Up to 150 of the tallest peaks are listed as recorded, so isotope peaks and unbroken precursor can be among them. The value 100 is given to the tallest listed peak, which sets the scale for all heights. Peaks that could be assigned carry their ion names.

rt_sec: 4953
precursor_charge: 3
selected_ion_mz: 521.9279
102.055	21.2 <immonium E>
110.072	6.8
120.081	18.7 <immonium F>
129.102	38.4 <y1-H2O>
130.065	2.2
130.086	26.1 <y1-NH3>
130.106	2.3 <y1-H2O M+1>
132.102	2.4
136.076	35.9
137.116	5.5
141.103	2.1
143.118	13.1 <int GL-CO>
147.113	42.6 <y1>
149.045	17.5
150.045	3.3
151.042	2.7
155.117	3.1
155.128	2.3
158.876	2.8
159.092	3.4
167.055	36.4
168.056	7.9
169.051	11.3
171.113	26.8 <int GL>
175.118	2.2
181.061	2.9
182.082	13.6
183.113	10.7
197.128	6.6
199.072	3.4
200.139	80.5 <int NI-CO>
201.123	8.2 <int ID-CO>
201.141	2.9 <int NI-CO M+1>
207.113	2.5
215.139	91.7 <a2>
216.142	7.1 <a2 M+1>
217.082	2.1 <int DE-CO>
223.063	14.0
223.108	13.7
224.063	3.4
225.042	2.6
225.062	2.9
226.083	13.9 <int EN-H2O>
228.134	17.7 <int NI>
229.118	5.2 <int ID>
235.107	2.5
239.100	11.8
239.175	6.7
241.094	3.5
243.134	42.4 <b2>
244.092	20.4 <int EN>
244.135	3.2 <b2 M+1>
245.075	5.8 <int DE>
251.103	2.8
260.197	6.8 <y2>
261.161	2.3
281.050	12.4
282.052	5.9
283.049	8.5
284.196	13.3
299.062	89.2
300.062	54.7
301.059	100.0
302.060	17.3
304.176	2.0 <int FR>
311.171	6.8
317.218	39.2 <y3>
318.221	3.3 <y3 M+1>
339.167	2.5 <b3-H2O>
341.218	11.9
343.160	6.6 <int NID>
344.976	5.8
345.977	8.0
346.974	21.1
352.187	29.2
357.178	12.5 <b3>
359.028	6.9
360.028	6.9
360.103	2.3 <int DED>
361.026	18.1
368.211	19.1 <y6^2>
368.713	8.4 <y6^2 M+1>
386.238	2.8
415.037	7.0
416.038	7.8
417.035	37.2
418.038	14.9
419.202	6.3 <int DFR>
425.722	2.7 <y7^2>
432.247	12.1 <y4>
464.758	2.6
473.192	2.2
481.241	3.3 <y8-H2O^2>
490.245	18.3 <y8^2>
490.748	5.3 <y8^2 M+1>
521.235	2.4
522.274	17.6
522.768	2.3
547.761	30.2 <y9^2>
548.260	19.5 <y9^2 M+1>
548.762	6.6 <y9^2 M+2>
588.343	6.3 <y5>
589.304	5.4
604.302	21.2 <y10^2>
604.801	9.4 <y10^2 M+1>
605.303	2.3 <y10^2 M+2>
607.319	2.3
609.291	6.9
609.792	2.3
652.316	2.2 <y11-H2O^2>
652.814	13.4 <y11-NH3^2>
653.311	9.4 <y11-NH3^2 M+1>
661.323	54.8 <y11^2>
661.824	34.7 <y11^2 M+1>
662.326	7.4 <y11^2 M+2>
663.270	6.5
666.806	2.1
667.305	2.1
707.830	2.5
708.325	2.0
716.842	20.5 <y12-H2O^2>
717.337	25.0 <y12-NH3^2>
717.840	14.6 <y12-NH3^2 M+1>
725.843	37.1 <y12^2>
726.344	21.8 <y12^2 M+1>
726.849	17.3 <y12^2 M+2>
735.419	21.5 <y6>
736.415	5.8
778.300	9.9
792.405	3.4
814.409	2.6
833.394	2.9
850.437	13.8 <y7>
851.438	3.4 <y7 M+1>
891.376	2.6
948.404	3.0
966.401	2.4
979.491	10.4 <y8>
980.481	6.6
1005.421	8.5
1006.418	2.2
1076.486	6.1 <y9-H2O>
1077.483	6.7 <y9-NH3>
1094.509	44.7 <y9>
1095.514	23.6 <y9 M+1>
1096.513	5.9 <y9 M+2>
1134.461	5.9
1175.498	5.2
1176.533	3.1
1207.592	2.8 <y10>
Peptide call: IENIDEDFRDGLK, probability 0.99
Chemical formula: C67H106N18O25; Calculated mass: 1562.7577 Da; Mass error: +2.7 ppm; Explained intensity: 57%; Backbone bonds with an ion: 12 of 12; From protein: Alpha-actinin-4 (ACTN4, O43707); Protein positions: 71-83; Neutral mass: 1562.762 Da; Order taken from the database: none

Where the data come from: Sample species: Homo sapiens. These are HCD spectra.